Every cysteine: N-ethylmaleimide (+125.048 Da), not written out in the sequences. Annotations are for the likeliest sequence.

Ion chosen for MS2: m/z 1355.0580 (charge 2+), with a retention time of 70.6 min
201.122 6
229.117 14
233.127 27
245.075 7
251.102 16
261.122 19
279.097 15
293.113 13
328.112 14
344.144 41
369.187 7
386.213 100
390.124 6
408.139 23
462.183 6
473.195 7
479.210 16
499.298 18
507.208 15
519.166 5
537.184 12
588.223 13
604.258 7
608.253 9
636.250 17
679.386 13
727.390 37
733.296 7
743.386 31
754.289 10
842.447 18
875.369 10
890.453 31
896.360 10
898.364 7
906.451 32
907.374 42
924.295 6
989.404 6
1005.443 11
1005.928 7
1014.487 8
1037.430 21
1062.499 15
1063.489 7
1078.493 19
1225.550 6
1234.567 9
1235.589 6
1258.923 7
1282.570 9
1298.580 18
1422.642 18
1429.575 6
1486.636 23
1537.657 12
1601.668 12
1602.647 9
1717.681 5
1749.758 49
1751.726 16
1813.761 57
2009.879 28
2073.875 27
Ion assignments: 386.213 = y3 +PNR, 499.298 = y4 +L, 727.390 = y6 +PM, 890.453 = y7 +Y, 1062.499 = y9 +GD, 1225.550 = y10 +Y, 1282.570 = y11 +G, 1486.636 = y13 +GM(ox), 1601.668 = y14 +D, 1813.761 = y16 +PD, 907.374 = y16(2+), 2073.875 = y18 +PY, 1037.430 = y18(2+), 229.117 = b2 +VE, 344.144 = b3 +D, 507.208 = b4 +Y, 636.250 = b5 +E, 733.296 = b6 +P, 896.360 = b7 +Y, 369.187 = y3-17, 1422.642 = y13-64, 1749.758 = y16-64, 898.364 = y16-18(2+), 201.122 = a2, 479.210 = a4, 608.253 = a5, 233.127 = internal PY-28, 245.075 = internal ED, 251.102 = internal DY-28, 261.122 = internal PY, 279.097 = internal DY, 293.113 = internal YE, 328.112 = internal PDD, 408.139 = internal EDY, 537.184 = internal EDYE
Proposed sequence: VEDYEPYPDDGM(ox)GYGDYPMLPNR
Probability: 0.95
Calculated mass: 2708.1047 Da; Precursor mass error: -1.2 ppm; Backbone bonds with an ion: 15 of 22; Protein match: NADH dehydrogenase [ubiquinone] 1 beta subcomplex subunit 8, mitochondrial (Ndufb8, B2RYS8); Protein positions: 59-81; Protein's organism: Rattus norvegicus; Neutral mass: 2708.101 Da; Residues whose order the peaks leave open: V1-E2, P8-D9, G11-M12, G15-D16, P18-M19, P21-R23

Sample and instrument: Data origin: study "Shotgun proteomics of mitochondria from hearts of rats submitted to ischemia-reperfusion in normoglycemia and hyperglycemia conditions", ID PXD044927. Sample from Rattus norvegicus. Sample details: material: cardiac mitochondria; treatment: ex vivo ischemia-reperfusion; medium: hyperglycemic Krebs-Henseleit buffer. The enzyme used for digestion was trypsin. Acquisition was done on Q Exactive HF.